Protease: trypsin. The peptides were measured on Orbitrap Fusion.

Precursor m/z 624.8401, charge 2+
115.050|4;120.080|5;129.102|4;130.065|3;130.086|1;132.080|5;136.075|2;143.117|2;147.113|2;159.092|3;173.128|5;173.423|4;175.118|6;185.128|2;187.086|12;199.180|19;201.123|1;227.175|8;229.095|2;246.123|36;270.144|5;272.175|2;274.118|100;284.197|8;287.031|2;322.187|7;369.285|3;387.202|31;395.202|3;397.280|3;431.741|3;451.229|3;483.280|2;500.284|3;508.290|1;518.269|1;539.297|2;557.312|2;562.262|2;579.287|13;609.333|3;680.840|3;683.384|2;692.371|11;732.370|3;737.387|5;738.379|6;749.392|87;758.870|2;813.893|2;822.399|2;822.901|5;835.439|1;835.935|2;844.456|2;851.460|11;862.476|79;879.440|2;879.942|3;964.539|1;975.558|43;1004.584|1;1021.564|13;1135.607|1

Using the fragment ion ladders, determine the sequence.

The neutral mass is 1247.666 Da for the 2+ precursor at m/z 624.8401.

For the y series, read from the C-terminus and start from water plus a proton (19.018):
y1 175.118: +156.100 = R
y2 322.187: +147.069 = F
y3 451.229: +129.042 = E
y4 579.287: +128.058 = Q
y5 692.371: +113.084 = L/I
y6 749.392: +57.021 = G
y7 862.476: +113.084 = L/I
y8 975.558: +113.082 = L/I
The last y ion falls 273.11 short of MH+, which corresponds to possibly S + W (order not shown)

b-ion series, N-terminus onward, starting at 1.007 (a proton):
b2 274.118: +273.111 = possibly S + W (order not shown)
b3 387.202: +113.084 = L/I
b4 500.284: +113.082 = L/I
b5 557.312: +57.028 = G

That gives {273.111}LLGLQEFR; these steps do not settle the rest. L is written for L/I.

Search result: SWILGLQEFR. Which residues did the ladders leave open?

- SW: calculated 273.111, observed 273.111
Total: 1247.666 Da calculated, 1247.666 Da from the precursor.

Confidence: firm
Fragment assignments: 120.080 = F immonium, 159.092 = W immonium, 175.118 = y1, 199.180 = IL-CO internal, 227.175 = IL internal, 246.123 = a2, 274.118 = b2, 284.197 = ILG internal, 322.187 = y2, 387.202 = b3, 397.280 = ILGL internal, 431.741 = y7 2+, 451.229 = y3, 500.284 = b4, 539.297 = b5-H2O, 557.312 = b5, 562.262 = y4-NH3, 579.287 = y4, 692.371 = y5, 732.370 = y6-NH3, 749.392 = y6, 862.476 = y7, 975.558 = y8